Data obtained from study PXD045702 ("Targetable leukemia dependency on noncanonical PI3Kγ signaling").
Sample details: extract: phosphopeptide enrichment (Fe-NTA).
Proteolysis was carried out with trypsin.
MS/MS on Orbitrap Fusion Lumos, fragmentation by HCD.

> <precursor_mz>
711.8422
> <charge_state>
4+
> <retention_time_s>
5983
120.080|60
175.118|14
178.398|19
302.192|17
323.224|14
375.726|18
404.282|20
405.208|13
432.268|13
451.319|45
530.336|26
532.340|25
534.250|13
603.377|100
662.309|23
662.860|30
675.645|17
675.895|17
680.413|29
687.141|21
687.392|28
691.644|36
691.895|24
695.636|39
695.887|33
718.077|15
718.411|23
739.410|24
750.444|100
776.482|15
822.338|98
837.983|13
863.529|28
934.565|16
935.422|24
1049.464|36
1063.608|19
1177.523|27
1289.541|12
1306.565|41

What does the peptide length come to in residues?
21 amino acid residues.

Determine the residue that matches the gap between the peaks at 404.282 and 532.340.
Here the gap is 128.058, a match for glutamine (Q) with its residue mass of 128.059.

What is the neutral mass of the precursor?
Evaluating 4 × (m/z − 1.00728) gives 2843.340 Da.

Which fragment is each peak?
750.444 b4 | 603.377 b3 | 822.338 y6 | 120.080 immonium F | 1306.565 y10 | 1049.464 y8 | 863.529 b5 | 1177.523 y9 | 532.340 b2 | 935.422 y7 | 662.309 y5 | 404.282 b1 | 1063.608 b7 | 934.565 b6 | 175.118 y1 | 534.250 y4 | 405.208 y3 | 1289.541 y10-17

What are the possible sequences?
[TMTpro]-VQAFLAEC[Carbamidomethyl]DTVEQNIC[Carbamidomethyl]QETER
Estimated confidence: 99%

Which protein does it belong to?
BAG family molecular chaperone regulator 1 (BAG1, Q99933), residues 315 to 335.